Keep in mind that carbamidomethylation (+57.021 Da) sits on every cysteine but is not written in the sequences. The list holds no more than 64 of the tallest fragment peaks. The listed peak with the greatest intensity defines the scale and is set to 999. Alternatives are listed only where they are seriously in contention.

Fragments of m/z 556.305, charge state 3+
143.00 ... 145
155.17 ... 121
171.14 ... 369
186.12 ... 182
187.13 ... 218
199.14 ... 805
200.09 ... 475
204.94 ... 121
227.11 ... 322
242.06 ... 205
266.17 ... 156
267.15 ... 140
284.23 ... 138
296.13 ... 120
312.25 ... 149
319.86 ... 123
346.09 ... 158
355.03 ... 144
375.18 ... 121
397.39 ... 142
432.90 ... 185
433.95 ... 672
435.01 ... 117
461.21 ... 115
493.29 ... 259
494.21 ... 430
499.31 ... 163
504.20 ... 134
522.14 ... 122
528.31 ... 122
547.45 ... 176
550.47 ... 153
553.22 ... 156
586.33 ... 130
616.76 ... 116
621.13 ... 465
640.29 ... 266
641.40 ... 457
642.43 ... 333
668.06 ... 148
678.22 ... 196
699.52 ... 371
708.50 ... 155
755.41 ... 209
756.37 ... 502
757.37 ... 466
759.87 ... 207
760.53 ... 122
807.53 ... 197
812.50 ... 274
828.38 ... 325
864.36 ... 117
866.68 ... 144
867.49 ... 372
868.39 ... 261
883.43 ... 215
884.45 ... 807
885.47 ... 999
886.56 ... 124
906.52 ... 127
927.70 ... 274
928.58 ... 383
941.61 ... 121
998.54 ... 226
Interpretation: FGQYAGHVVPTILEK(+8.01) (0.99)
Formula: C72[13C]6H119N17[15N]2O21
Calculated monoisotopic mass: 1665.8970 Da
Share of listed intensity explained: 17%
Bonds covered: 10 of 14
Residues the ladder does not order: A5-H7, P10-I12
Fragment assignments: [(199.14, "y3^2"), (493.29, "y4-NH3"), (187.13, "b2-H2O"), (807.53, "y7"), (266.17, "y2-H2O"), (708.50, "y6"), (668.06, "y12^2"), (397.39, "y3"), (284.23, "y2"), (586.33, "y11^2"), (906.52, "y8"), (760.53, "y14^2"), (204.94, "b2"), (155.17, "y1")]

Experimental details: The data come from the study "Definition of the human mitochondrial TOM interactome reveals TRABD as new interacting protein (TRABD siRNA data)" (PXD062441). The sample originates from Homo sapiens. Sample conditions: strain: HEK293 Flp-In T-REx; material: whole cell lysate; medium: SILAC DMEM high glucose with 10% dialyzed FBS; time: 72 h after siRNA transfection; silac mix: TRABD siRNA versus non-targeting siRNA. Proteolysis: trypsin. Instrument and fragmentation method: Orbitrap Ascend, HCD. Fragment m/z values are accurate only to about 0.5.